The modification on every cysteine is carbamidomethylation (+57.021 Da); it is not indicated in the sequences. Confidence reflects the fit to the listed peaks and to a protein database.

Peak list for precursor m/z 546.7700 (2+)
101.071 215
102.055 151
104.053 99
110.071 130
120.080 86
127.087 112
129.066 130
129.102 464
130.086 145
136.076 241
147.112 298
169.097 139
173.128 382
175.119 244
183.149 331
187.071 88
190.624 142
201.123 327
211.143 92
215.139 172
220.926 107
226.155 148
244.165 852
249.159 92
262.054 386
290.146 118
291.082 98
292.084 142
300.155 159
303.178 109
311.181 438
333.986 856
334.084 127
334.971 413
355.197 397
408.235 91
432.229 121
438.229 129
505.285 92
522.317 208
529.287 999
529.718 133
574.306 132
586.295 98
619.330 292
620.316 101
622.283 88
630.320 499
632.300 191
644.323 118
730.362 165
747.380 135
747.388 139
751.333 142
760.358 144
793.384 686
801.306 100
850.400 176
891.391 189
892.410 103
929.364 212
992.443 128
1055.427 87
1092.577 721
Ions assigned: nothing assigned
Sequence: unknown

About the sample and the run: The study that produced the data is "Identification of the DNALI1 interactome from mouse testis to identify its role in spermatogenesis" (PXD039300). Sample from Mus musculus. Sample details: material: testis; genotype: wild type; treatment: anti-DNALI1 immunoprecipitation; extract: anti-DNALI1 immunoprecipitate; method: Orbitrap Fusion HCD DDA. Protease: trypsin. Where isotope peaks gave a fragment's charge, it was converted to its singly charged m/z.